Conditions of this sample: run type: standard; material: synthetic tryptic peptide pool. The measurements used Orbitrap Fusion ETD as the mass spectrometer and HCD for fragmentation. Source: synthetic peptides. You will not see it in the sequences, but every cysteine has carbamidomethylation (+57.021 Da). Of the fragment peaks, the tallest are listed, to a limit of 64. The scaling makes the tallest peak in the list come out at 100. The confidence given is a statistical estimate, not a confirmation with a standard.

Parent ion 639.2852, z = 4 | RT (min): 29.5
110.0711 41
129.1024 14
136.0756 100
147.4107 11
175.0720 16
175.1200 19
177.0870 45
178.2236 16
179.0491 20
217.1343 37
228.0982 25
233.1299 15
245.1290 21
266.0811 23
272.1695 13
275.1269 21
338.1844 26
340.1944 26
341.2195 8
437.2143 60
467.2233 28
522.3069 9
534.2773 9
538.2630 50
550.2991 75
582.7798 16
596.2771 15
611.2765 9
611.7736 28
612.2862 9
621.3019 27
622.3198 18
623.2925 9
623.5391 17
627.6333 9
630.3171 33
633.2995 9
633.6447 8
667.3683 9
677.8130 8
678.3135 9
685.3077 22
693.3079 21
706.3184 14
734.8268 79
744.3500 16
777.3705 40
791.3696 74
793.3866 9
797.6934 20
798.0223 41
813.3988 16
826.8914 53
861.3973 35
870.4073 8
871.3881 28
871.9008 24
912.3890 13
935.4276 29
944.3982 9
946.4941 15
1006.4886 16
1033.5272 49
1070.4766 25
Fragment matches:
y(1) +R 175.12
y(2) +Y 338.18
y(3) +E 467.22
y(4) +A 538.26
y(5) +M[Oxidation] 685.31
y(9) 1070.48
y(16)(2+) 944.40
y(21)(3+) 797.69
b(6) 667.37
b(12)(2+) 693.31
b(16)(2+) 871.39
b(17)(2+) +Q 935.43
y(5)-CH4SO 621.30
y(16)-CH4SO(2+) 912.39
b(5)-H2O 550.30
a(2) 233.13
parent-CH4SO(4+) 623.29
imm H 110.07
imm Y 136.08
parent-CH4SO(4+) 13C 623.54
y(21)(3+) 13C 798.02
b(16)(2+) 13C 871.90
Call: YPAVHVYMDGDHVAGEQM[Oxidation]AEYR (0.90)
Modified residues: oxidation on M18
Calculated monoisotopic mass: 2553.1053 Da
Precursor mass error: +2.5 ppm
Intensity explained: 40%
Backbone bonds with an ion: 10 of 21
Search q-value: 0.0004
Neutral mass: 2553.112 Da
Order not shown by the fragments: P2-V6, Y7-H12, A14-E16